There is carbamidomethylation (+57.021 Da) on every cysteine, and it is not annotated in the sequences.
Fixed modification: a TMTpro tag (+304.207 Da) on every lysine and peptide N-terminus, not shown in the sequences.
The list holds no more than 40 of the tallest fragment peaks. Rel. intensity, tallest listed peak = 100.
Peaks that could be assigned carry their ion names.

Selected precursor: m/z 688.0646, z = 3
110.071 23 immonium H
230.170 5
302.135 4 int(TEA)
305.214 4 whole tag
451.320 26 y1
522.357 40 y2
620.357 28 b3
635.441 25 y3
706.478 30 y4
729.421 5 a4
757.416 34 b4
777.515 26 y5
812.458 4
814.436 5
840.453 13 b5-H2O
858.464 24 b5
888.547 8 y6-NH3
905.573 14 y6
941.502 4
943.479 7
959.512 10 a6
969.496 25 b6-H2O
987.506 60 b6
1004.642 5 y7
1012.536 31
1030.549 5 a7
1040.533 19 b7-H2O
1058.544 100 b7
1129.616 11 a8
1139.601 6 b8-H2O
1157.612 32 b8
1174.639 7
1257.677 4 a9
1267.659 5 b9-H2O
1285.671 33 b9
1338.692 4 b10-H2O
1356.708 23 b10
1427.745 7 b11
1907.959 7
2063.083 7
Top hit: SDIHTEAVQAALAK
Match confidence: 99%
Chemical formula: C78[13C]14H154N20[15N]4O28; Precursor mass error: +0.2 ppm; Backbone bonds with an ion: 11 of 13; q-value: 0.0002; Protein: Disco-interacting protein 2 homolog B (Dip2b, A0ABK0M0J6); Residues: 99-112; Species: Rattus norvegicus; Neutral mass: 2061.172 Da; Order not shown by the fragments: S1-I3

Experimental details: Source organism: Rattus norvegicus. Experimental condition: material: hippocampus; time: young adult (8 weeks old at start); tmt mix: ethanol gavage and water gavage rats; fraction: 2. The protease used was trypsin. Analysis was carried out on Q Exactive HF.